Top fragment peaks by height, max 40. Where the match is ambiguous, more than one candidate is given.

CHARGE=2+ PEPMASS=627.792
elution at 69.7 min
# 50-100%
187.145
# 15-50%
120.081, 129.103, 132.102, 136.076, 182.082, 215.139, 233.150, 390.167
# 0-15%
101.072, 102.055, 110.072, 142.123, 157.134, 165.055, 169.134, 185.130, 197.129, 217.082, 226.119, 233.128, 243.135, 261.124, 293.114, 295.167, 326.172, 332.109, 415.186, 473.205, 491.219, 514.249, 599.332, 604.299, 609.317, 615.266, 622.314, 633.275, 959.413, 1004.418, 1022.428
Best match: TLSEDSPYETL
Match confidence: strong, 90%
Molecular formula: C54H83N11O23
Calculated mass: 1253.5663 Da
Bond coverage: 4 of 10
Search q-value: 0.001
Protein: Cytoplasmic dynein 1 heavy chain 1 (DYNC1H1, Q14204)
Residues: 139-149
Species: Homo sapiens
Observed mass: 1253.569 Da
Order not fixed by the main ion series: T1-L2, S3-S6, P7-E9
Peak identities:
* 187.145 = a2
* 136.076 = imm(Y)
* 233.150 = y2
* 215.139 = b2
* 132.102 = y1
* 390.167 = internal PYE
* 102.055 = imm(E)
* 604.299 = y5-H2O
* 261.124 = internal PY
* 1022.428 = b9
* 293.114 = internal YE
* 233.128 = internal PY-CO
* 197.129 = b2-H2O
* 217.082 = internal SE
* 615.266 = b6-H2O
* 1004.418 = b9-H2O
* 622.314 = y5
* 332.109 = internal SED
* 633.275 = b6

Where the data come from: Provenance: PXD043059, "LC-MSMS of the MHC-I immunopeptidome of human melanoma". The sample is from Homo sapiens. Conditions of this sample: extract: MHC class I immunoprecipitated peptides. Peptides analyzed as is, no protease digest. The measurements were made on orbitrap.